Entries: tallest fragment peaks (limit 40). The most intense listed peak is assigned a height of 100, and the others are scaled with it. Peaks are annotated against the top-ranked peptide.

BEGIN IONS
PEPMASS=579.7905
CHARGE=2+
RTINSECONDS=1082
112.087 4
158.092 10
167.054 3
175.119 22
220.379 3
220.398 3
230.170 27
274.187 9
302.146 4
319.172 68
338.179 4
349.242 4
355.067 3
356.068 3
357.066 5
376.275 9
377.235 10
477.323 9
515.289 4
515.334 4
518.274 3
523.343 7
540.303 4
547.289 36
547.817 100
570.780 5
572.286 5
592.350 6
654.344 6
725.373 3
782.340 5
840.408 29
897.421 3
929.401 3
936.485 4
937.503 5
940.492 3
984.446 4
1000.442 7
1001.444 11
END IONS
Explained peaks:
175.119 y1
319.172 y3
782.340 y7
377.235 b1
540.303 b2
654.344 b3
725.373 b4
840.408 b5
897.421 b6
984.446 b7
158.092 y1-NH3
302.146 y3-NH3
349.242 a1
570.780 precursor-H2O 2+
112.087 imm R-NH3
230.170 cleaved tag
Candidate: (tmt)-FYNADGSR - 0.99
Molecular formula: C48[13C]4H76N13[15N]O16; Precursor mass error: -0.3 ppm; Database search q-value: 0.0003; From protein: Diaminopimelate epimerase (dapF, A0A6P1ZCQ3); Residues: 60-67; Protein's organism: Oceanidesulfovibrio marinus; Peptide ends: one end was not made by the enzyme; Order not fixed by the main ion series: none

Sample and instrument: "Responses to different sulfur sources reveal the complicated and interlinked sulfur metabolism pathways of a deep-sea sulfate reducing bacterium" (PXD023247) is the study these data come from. Organism of origin: Oceanidesulfovibrio marinus. Conditions of this sample: run type: fraction series; strain: CS1; material: cells. The protease used was trypsin. MS/MS on Q Exactive Plus, fragmentation by HCD.